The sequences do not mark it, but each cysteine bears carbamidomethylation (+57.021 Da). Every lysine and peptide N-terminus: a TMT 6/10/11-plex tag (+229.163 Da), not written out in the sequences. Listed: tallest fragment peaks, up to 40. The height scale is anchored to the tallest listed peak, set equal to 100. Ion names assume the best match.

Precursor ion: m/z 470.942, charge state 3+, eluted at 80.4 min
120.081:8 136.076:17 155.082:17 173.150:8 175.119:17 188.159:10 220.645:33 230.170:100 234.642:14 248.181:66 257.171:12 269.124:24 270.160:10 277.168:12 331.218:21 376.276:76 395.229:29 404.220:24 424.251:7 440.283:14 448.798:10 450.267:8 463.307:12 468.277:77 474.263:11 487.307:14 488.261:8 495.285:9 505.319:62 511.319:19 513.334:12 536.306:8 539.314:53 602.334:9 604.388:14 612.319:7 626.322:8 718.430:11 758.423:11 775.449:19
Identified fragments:
- 155.082: internal-PG
- 230.170: tag ion
- 234.642: b2++
- 269.124: internal-PGN
- 270.160: b3++
- 331.218: b1
- 376.276: y1
- 404.220: b6++
- 440.283: a2
- 450.267: b2-H2O
- 468.277: b2
- 487.307: y2-H2O
- 505.319: y2
- 511.319: a3
- 539.314: b3
- 604.388: y3
- 718.430: y4
- 758.423: y5-NH3
- 775.449: y5
Rank 1: THAPGNVEK [near certain]
PTMs: only the fixed ones
Formula: C56[13C]8H105N15[15N]2O18
Share of listed intensity explained: 65%
Backbone bonds with an ion: 8 of 8
Residues the ladder does not order: none

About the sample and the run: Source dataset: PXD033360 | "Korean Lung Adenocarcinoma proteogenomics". Sample organism: Homo sapiens. Conditions of this sample: material: lung tissue; clinical group: never-smoker lung adenocarcinoma without EGFR or ALK alteration; extract: tryptic peptides, high-pH reversed-phase fraction, global proteome; fraction: 12. The proteins were cleaved with trypsin. Instrument used: Q Exactive. Fragmentation used: HCD.